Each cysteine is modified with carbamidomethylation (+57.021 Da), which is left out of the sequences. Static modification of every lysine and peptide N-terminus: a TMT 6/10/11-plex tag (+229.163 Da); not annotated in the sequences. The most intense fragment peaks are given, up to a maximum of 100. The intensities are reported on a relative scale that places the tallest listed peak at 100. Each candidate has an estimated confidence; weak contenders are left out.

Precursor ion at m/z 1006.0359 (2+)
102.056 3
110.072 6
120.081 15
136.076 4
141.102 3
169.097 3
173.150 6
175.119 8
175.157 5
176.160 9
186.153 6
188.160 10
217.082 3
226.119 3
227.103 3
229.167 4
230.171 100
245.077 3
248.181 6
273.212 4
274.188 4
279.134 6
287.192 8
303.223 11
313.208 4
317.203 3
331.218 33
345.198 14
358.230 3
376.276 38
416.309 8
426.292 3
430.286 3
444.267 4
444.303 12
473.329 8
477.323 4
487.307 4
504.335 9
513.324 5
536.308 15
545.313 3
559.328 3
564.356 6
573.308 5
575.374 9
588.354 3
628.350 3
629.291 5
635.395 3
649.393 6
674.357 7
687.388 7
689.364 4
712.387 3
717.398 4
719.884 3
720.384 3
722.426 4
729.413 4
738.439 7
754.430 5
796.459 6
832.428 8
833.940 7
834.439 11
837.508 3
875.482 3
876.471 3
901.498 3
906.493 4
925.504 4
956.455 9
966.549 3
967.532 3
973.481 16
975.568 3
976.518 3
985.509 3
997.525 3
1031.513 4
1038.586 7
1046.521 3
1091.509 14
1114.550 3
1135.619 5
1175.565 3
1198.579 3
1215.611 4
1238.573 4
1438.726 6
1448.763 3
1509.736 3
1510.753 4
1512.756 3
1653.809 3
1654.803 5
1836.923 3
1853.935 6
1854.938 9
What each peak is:
ion	m/z
y1	376.276
y2	536.308
y3	649.393
y4	796.459
y5	925.504
y6	1038.586
y9^2	719.884
y11^2	833.940
b1	345.198
b2	444.267
b3	573.308
b4	729.413
b6	973.481
b8	1215.611
b4-17	712.387
b6-17	956.455
b8-17	1198.579
a1	317.203
a3	545.313
precursor-17^2	997.525
immonium E	102.056
immonium F	120.081
whole tag	230.171
y9^2 13C	720.384
y11^2 13C	834.439
Top hit: DVEREDIEFICK (confidence 99%)
Molecular formula: C82[13C]8H145N19[15N]2O28S | Calculated mass: 2010.0498 Da | Protein match: T-complex protein 1 subunit delta (Cct4, P80315) | Species: Mus musculus | Precursor neutral mass: 2010.057 Da

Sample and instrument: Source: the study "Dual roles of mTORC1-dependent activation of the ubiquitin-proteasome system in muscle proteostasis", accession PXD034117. The origin of the sample is Mus musculus. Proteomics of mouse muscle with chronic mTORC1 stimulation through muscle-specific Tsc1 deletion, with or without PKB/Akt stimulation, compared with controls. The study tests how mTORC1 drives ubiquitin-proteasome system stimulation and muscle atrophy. Sample conditions: material: skeletal muscle. Digestion: trypsin. The data come from Q Exactive HF.